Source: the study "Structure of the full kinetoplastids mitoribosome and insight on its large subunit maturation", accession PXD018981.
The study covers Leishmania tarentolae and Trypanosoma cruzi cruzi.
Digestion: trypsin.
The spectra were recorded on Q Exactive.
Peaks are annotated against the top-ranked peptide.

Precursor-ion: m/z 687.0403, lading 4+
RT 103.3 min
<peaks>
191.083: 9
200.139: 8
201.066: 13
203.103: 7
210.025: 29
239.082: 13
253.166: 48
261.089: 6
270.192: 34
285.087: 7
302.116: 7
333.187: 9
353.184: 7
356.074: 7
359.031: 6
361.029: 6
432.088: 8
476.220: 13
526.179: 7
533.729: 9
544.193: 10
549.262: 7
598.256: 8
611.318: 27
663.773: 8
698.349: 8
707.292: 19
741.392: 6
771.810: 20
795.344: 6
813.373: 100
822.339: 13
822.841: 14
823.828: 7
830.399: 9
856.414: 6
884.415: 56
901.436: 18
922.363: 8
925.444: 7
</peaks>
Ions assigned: 333.187 -> y(3); 549.262 -> y(5); 353.184 -> y(6)++; 476.220 -> y(8)++; 533.729 -> y(9)++; 598.256 -> y(10)++; 270.192 -> b(2); 611.318 -> b(5); 698.349 -> b(6); 813.373 -> b(7); 884.415 -> b(8); 922.363 -> y(15)-H2O++; 253.166 -> b(2)-NH3; 856.414 -> a(8)
Proposed sequence: IRPEDSDAW(+15.99)TESM(+15.99)EDMDRSESAR (confidence 60%) or IRPEDSDAWTESM(+15.99)EDM(+15.99)DRSESAR (confidence 40%)
Taxon: Leishmania tarentolae | Observed mass: 2744.132 Da